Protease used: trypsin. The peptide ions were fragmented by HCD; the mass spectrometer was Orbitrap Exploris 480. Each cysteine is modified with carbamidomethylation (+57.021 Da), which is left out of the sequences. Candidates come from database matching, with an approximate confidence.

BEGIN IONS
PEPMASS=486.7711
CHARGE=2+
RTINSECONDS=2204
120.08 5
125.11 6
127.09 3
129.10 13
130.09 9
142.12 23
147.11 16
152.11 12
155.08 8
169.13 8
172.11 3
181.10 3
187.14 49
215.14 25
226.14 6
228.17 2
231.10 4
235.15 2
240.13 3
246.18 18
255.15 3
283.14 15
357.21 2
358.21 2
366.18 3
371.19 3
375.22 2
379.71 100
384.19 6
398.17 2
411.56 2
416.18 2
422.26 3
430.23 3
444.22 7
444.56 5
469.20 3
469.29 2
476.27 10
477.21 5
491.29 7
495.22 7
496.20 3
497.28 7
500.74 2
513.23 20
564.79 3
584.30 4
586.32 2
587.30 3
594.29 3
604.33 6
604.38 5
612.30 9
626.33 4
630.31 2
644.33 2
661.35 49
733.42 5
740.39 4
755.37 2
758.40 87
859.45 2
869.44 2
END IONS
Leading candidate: LTPGQTEVK (0.99)
Molecular formula: C42H73N11O15; Calculated mass: 971.5288 Da; Matched intensity: 74%; Cleavages seen: 8 of 8; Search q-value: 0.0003; Peptide ends: one end was not made by the enzyme; Order not shown by the fragments: none
What each peak is:
y1 +K	147.11
y2 +V	246.18
y3 +E	375.22
y4 +T	476.27
y5 +Q	604.33
y6 +G	661.35
y7 +P	758.40
y7(2+)	379.71
y8 +T	859.45
y8(2+)	430.23
b2 +LT	215.14
y1-18	129.10
y1-17	130.09
y2-18	228.17
y3-18	357.21
y5-18	586.32
y5-17	587.30
y6-17	644.33
y7-18	740.39
y7-17(2+)	371.19
a2	187.14
PG-28 internal	127.09
PG internal	155.08
TE internal	231.10
PGQ internal	283.14
TPGQ internal	384.19
GQTE internal	416.18
PGQTE internal	513.23
PGQTEV internal	612.30